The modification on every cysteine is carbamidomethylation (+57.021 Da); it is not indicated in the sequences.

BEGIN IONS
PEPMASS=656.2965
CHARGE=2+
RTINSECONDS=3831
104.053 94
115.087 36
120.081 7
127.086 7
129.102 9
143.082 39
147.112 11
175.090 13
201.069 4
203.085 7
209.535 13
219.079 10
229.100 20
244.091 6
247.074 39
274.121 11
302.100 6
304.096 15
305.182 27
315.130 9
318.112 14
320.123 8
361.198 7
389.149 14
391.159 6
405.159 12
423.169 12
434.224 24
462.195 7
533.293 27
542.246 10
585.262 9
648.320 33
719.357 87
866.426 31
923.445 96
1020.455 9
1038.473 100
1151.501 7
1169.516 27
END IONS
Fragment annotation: y1 (147.112), y3 (305.182), y4 (434.224), y5 (533.293), y6 (648.320), y7 (719.357), y8 (866.426), y9 (923.445), y10 (1038.473), y11 (1169.516), y11++ (585.262), b2 (143.082), b3 (274.121), b4 (389.149), y1-H2O (129.102), y10-H2O (1020.455), y11-H2O (1151.501), a2 (115.087), AM-CO internal (175.090), AM internal (203.085), MD-CO internal (219.079), MD internal (247.074), MDG internal (304.096), AMD internal (318.112), DGF internal (320.123), DGFA internal (391.159), imm(M) (104.053), imm(F) (120.081)
Candidate peptides:
1. AAMDGFADVEGTK (near certain)
Chemical formula: C55H86N14O21S; Bond coverage: 10 of 12; Protein match: Threonine synthase (BSQ49_00340, A0A3S6QLX5); Location: 150-162; Species: Liquorilactobacillus hordei; Measured neutral mass: 1310.578 Da; Order not shown by the fragments: G11-T12

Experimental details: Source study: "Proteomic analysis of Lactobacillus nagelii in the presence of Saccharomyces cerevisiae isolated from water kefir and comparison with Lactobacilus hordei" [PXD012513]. Experimental condition: organism: Liquorilactobacillus hordei; strain: TMW 1.1822; material: whole culture cells; treatment: none (single culture); time: 10 hour; medium: water kefir medium. Digested with trypsin. The fragmentation method was HCD, and the measurements were made on Q Exactive HF.